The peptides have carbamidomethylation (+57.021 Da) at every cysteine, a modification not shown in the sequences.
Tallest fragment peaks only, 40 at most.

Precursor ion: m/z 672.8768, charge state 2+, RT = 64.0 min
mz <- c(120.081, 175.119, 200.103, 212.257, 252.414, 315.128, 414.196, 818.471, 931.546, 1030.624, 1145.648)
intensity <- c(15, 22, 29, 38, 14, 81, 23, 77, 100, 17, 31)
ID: AQDVLTDLSKVR, probability 0.90
Mods: none; Monoisotopic mass: 1343.7409 Da; Precursor error: -1.4 ppm; Explained intensity: 85%; Bonds covered: 5 of 11; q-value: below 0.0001; Observed mass: 1343.739 Da
Fragment annotation: 175.12 (y1) | 200.10 (b2) | 315.13 (b3) | 414.20 (b4) | 818.47 (y7) | 931.55 (y8) | 1030.62 (y9) | 1145.65 (y10)

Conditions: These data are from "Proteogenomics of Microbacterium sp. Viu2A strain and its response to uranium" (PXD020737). The sample comes from Microbacterium sp. Sample conditions: strain: Viu2A. Digestion was done with trypsin. Measured on Q Exactive HF.